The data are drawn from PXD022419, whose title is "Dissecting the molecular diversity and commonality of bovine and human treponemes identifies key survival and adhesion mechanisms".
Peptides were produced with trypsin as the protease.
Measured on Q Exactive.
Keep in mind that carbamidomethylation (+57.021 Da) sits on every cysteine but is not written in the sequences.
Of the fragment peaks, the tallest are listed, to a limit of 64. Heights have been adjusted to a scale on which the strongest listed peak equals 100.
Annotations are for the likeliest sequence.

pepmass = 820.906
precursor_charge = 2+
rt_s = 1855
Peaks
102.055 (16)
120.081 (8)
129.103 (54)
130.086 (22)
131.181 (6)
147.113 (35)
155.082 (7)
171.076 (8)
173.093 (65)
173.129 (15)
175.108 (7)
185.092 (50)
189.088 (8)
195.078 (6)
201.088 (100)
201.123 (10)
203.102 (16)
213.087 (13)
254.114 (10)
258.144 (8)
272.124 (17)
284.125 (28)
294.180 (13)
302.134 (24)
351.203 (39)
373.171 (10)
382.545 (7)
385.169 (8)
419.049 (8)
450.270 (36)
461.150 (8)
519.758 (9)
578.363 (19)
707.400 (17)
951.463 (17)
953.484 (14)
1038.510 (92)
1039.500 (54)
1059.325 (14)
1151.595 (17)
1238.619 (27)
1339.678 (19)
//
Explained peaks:
102.055,E immonium
120.081,F immonium
129.103,y1-H2O
130.086,y1-NH3
147.113,y1
171.076,int TS-H2O
173.093,a2
173.129,int SL-CO
175.108,int TT-CO
185.092,int TT-H2O
189.088,int TS
201.088,b2
201.123,int SL
203.102,int TT
258.144,int EK
284.125,b3-H2O
294.180,y2
302.134,b3
351.203,y3
373.171,int DEK
385.169,b4-H2O
450.270,y4
461.150,int SEDE
519.758,y9++
578.363,y5
707.400,y6
951.463,y8
1038.510,y9
1151.595,y10
1238.619,y11
1339.678,y12
Sequence: AETTSLSEDEKVGFK
Confidence: near certain, 99%
Next best: none found
Modified residues: none
Calculated monoisotopic mass: 1639.7941 Da
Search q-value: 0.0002
Protein match: Chaperonin GroEL (groEL, S5ZQ70)
Location: 428-442
Measured neutral mass: 1639.797 Da
Stretches of unproven order: A1-E2, E8-D9